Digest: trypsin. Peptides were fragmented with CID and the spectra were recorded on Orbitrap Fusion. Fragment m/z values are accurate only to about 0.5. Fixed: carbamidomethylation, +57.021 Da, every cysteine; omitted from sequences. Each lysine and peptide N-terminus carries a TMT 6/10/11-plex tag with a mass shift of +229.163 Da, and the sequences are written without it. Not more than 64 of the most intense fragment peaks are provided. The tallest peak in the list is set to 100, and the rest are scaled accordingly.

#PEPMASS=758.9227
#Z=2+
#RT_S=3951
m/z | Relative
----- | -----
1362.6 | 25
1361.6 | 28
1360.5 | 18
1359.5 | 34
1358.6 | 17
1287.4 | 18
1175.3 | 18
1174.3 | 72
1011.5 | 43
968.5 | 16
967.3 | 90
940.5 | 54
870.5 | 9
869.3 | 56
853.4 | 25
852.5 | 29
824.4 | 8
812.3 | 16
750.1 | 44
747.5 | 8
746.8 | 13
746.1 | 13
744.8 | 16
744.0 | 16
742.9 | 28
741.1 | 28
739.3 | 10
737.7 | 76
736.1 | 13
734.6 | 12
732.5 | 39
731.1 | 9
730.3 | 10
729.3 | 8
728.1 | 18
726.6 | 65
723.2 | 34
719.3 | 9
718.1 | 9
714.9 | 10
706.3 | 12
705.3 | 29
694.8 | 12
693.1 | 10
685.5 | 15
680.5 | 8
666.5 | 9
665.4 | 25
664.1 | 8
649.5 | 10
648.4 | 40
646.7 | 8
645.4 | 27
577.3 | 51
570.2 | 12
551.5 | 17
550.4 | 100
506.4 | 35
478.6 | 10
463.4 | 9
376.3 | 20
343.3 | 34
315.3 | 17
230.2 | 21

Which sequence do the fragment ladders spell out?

Precursor (2+) at m/z 758.9227: neutral mass 1515.831 Da.

In the y series, reading runs from the C-terminus and begins at water plus a proton (19.018):
y1 376.3: +357.3 = K(+229.16)
y2 463.4: +87.1 = S
y3 550.4: +87.0 = S
y4 665.4: +115.0 = D
y5 812.3: +146.9 = F
y6 869.3: +57.0 = G
y7 940.5: +71.2 = A
y8 1011.5: +71.0 = A
Gap between the last y ion and the whole peptide (MH+): 505.3 = perhaps E + F, or E + M(+15.99), or L/I + Y, after taking off the terminal +229.16 (order unknown)

With a proton (1.007) as the starting point, the b ladder from the N-terminus reads:
b1 343.3: +342.3 = L/I with the terminal +229.16
b3 577.3: +234.0 = perhaps A + Y, or F + S, or H + P, or M(+15.99) + S (order unknown)
b4 648.4: +71.1 = A
b5 705.3: +56.9 = G
b6 852.5: +147.2 = F

From b 343.3, y 1011.5 and the neutral mass: 163.0 = Y

Calculated mass 1515.834 Da; matched peptide IYAAGFDSSK. The ladders do not distinguish L from I.

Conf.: very strong, 99%
Peak identities: y3 (550.4); y6 (869.3); y7 (940.5); b3 (577.3); p-H2O(2+) (750.1); y8 (1011.5); b4 (648.4); b2 or y8(2+) (506.4); b1 (343.3); b5 (705.3); b6 (852.5); y4 (665.4); y1 (376.3); y3 13C (551.5); a1 (315.3); y5 (812.3); b5 13C (706.3); b4 13C (649.5); y2 (463.4); y4 13C (666.5); y6 13C (870.5); a6 (824.4)